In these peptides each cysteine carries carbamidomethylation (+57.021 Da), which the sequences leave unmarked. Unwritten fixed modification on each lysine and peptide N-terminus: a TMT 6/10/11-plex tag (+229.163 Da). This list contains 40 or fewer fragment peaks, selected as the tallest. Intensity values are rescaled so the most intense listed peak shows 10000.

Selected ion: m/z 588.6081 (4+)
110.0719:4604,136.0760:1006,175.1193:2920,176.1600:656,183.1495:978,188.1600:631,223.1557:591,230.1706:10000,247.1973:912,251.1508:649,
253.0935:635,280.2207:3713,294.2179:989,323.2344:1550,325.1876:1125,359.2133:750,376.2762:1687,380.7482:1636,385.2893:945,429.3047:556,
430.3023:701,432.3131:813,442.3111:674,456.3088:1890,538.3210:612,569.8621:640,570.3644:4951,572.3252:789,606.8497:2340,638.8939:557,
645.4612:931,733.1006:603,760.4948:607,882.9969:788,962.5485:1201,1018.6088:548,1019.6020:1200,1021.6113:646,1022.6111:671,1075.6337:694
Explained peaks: immonium H at 110.0719 | y1 at 175.1193 | HL-CO internal at 223.1557 | whole tag at 230.1706 | HL internal at 251.1508 | DH internal at 253.0935 | b1²⁺ at 294.2179 | y3²⁺ at 323.2344 | PLN internal at 325.1876 | y7³⁺ at 359.2133 | y4²⁺ at 380.7482 | b4²⁺ at 456.3088 | y7²⁺ at 538.3210 | b6²⁺ at 570.3644 | y8²⁺ at 606.8497 | b7²⁺ at 638.8939 | y3 at 645.4612 | y4 at 760.4948 | y13²⁺ at 882.9969 | y6 at 962.5485 | y7 at 1075.6337
Sequence: KPLNIDHLSDDKLR - 99%
Elemental formula: C96[13C]12H182N25[15N]3O29
Precursor error: +3.9 ppm
Explained intensity: 69%
Cleavages seen: 8 of 13
Protein: Troponin T, fast skeletal muscle (Tnnt3, Q9QZ47)
Protein positions: 198-211
Protein's organism: Mus musculus
Measured neutral mass: 2350.403 Da
Order not fixed by the main ion series: P2-N4, I5-D6, S9-D10, K12-L13

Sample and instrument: The analysed material came from Mus musculus. Experimental condition: material: skeletal muscle. Digested with trypsin. Data acquired on Q Exactive HF.